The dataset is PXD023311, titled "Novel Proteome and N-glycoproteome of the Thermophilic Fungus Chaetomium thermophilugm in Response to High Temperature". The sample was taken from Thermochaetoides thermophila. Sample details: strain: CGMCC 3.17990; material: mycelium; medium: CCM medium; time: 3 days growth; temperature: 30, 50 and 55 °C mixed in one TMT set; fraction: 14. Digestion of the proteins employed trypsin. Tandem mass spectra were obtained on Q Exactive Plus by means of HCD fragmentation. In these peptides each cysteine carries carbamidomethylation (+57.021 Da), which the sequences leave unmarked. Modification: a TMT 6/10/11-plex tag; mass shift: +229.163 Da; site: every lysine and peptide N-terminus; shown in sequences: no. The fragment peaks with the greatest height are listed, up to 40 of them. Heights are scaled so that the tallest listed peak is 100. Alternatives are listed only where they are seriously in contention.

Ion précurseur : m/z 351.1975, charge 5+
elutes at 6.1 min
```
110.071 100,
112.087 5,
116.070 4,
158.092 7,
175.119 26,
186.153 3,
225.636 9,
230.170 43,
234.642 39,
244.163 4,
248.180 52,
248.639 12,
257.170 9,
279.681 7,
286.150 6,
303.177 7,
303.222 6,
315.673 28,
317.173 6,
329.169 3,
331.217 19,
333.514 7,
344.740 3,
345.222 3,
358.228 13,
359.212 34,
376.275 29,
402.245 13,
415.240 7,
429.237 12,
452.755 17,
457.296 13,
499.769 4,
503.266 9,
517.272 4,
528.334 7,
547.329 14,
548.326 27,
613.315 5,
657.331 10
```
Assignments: Imm-H (110.071), tag ion (230.170), y1 (376.275), b3(2+) (315.673), b5(2+) (429.237), y2(2+) (257.170), Imm-R-17 (112.087), b3-17 (613.315)
Top hit: REDLNHTGSHK
How sure: 90%
Modifications: only the fixed ones; Chemical formula: C68[13C]8H124N22[15N]2O23; Monoisotopic mass: 1750.9480 Da; Mass error: +1.8 ppm; Bonds covered: 4 of 10; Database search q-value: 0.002; Organism: Chaetomium thermophilum; Precursor neutral mass: 1750.951 Da; Residues the ladder does not order: R1-D3, L4-N5, H6-S9